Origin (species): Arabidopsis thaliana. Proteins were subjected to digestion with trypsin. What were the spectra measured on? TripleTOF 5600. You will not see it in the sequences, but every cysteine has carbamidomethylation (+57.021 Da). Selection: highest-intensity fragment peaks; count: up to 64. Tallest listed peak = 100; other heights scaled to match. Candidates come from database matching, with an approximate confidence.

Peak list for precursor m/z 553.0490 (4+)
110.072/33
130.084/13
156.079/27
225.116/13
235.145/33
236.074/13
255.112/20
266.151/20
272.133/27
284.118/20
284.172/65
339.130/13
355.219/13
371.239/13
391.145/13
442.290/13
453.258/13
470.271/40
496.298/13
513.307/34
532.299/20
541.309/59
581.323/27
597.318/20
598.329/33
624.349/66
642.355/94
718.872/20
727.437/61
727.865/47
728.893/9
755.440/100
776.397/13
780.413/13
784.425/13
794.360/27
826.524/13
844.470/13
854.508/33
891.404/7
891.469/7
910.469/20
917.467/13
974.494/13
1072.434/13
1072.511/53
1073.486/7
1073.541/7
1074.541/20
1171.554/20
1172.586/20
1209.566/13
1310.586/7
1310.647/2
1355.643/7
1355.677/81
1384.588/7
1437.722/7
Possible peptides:
- RDVVATIVYEIRPNPSDHK [0.99]
Modified residues: none
Formula: C97H157N29O30
Mass error: +0.8 ppm
Matched intensity: 59%
Bond coverage: 8 of 18
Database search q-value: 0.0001
Measured neutral mass: 2208.167 Da
Order taken from the database: R1-D2, Y9-R12, P13-D17, H18-K19
Annotation:
mz,ion
110.07,imm(H)
130.08,y_1-NH3
255.11,b_2-NH3
272.13,b_2
284.17,y_2
470.27,b_4
513.31,a_5
541.31,b_5
624.35,b_6-H2O
642.36,b_6
718.87,y_12-H2O++
727.44,a_7
727.87,y_12++
755.44,b_7
784.43,y_13++
794.36,y_7
826.52,a_8
854.51,b_8
1355.68,y_11
1437.72,y_12-NH3